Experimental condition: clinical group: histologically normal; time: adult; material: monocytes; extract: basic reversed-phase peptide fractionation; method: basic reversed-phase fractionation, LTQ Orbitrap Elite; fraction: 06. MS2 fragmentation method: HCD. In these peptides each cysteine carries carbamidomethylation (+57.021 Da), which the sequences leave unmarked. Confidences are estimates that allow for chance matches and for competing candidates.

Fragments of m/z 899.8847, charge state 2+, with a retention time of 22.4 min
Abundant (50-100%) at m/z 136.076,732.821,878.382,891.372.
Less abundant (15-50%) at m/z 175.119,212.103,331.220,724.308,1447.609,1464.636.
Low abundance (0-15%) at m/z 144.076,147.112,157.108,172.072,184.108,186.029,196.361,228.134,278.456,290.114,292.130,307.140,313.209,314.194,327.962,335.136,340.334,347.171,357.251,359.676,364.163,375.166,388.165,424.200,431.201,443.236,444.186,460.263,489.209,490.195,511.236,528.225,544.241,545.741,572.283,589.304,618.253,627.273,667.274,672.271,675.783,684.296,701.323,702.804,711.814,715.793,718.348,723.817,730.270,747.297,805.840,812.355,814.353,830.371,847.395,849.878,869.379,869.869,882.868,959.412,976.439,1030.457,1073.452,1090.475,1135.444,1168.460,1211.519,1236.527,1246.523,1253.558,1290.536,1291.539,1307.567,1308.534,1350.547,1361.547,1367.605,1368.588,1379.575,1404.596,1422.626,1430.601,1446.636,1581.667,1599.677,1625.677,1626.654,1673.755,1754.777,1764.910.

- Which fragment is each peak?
  - 175.119: y1+ +R
- 331.220: y2+ +R
- 460.263: y3+ +E
- 589.304: y4+ +E
- 718.348: y5+ +E
- 847.395: y6+ +E
- 976.439: y7+ +E
- 1090.475: y8+ +N
- 545.741: y8++
- 627.273: y9++ +Y
- 684.296: y10++ +N
- 1464.636: y11+ +P
- 732.821: y11++
- 814.353: y12++ +Y
- 849.878: y13++ +A
- 172.072: b2+ +[Carbamyl]-GA
- 335.136: b3+ +Y
- 157.108: y1-H2O+
- 313.209: y2-H2O+
- 314.194: y2-NH3+
- 443.236: y3-NH3+
- 572.283: y4-NH3+
- 701.323: y5-NH3+
- 830.371: y6-NH3+
- 959.412: y7-NH3+
- 1073.452: y8-NH3+
- 1350.547: y10-NH3+
- 675.783: y10-NH3++
- 1446.636: y11-H2O+
- 1447.609: y11-NH3+
- 723.817: y11-H2O++
- 724.308: y11-NH3++
- 805.840: y12-NH3++
- 528.225: b5-H2O+
- 144.076: a2+
- 307.140: a3+
- 891.372: prec-NH3++
- 184.108: internal PN-CO
- 212.103: internal PN
- 375.166: internal YPN
- 489.209: internal PNYN
- 618.253: internal PNYNE
- 747.297: internal PNYNEE
- 136.076: imm(Y)

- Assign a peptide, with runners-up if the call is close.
  [Carbamyl]-GAYPNYNEEEEERR
Confidence: firm